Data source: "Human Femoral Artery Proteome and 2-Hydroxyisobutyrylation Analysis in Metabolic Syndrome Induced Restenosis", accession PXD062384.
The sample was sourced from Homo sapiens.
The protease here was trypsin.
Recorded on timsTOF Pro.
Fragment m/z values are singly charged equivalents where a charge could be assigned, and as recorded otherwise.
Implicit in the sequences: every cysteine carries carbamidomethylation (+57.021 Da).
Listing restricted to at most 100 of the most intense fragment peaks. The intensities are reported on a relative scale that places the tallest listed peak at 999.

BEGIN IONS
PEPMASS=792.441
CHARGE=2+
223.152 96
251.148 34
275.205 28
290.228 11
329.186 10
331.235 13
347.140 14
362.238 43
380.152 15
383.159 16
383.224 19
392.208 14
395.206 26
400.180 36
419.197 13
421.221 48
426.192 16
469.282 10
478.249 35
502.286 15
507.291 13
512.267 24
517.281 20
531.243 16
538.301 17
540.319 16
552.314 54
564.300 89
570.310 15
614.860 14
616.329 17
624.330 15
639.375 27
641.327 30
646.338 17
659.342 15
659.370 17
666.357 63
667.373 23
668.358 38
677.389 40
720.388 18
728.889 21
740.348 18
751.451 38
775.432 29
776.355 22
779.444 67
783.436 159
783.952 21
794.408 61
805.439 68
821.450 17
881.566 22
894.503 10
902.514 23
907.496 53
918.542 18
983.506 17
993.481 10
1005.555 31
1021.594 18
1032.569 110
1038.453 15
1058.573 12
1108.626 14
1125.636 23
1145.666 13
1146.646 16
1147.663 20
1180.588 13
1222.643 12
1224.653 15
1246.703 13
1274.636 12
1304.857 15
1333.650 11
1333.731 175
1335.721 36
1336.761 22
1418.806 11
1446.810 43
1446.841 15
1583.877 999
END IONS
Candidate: HISTLNIQLSDSKK
Certainty: 99%
Share of listed intensity explained: 68% | Bonds covered: 11 of 13 | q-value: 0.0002 | Source protein: Myosin-11 (MYH11, P35749) | Location: 1365-1378 | Order taken from the database: S10-D11
Assignments: y2 275.205, y3 362.238, y5 564.300, y6 677.389, y7 805.439, y8 918.542, y9 1032.569, y10 1145.666, y11 1246.703, y12 1333.731, y12^2 667.373, y13 1446.810, b2 251.148, b5 552.314, b6 666.357, b7 779.444, b8 907.496, b11 1222.643, y6-H2O 659.370, y11-H2O^2 614.860, b4-H2O 421.221, b9-NH3^2 502.286, b12-H2O^2 646.338, a2 223.152, a7 751.451, precursor-H2O^2 783.436, precursor 1583.877